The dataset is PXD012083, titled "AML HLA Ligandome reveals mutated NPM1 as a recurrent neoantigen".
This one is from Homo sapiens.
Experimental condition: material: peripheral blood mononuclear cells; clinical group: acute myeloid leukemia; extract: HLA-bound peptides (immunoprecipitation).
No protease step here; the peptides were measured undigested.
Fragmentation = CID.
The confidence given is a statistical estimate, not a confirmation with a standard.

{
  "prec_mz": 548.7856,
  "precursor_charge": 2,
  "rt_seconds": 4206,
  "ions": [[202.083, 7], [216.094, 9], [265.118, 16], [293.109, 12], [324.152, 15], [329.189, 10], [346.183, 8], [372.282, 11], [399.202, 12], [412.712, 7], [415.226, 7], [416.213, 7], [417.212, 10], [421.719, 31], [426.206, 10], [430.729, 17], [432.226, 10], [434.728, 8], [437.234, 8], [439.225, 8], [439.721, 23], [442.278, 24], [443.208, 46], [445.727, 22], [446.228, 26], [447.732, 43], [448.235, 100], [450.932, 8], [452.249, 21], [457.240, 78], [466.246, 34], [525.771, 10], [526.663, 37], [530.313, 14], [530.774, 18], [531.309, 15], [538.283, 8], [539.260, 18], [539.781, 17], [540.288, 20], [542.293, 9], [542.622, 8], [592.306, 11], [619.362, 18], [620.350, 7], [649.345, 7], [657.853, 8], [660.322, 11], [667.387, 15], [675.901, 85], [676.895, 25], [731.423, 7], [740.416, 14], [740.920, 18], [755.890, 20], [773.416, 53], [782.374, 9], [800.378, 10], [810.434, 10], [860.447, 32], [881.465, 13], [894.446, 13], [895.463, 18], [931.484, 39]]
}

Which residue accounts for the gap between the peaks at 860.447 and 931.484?
Spacing 71.037 -> alanine (A), residue mass 71.037.

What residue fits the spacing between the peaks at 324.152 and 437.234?
Peak-to-peak difference 113.082; matches leucine or isoleucine (L/I), residue mass 113.084.

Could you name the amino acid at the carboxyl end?
F (phenylalanine).

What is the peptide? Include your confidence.
TNAKGSTISAF (near certain)

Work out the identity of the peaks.
216.094: b2, 324.152: y3, 415.226: b4, 421.719: b9-H2O++, 430.729: b9++, 432.226: y9-H2O++, 437.234: y4, 457.240: b10-H2O++, 466.246: b10++, 538.283: y5, 539.781: p-H2O++, 660.322: b7, 773.416: b8, 810.434: y8, 860.447: b9, 881.465: y9, 931.484: b10

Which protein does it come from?
Protein max (MAX, P61244), residues 124 to 134.

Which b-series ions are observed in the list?
b2, b4, b7, b8, b9 and b10.

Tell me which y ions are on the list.
y3, y4, y5, y8 and y9.

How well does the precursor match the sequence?
That is an error of +0.6 ppm, since the calculated m/z is 548.7853.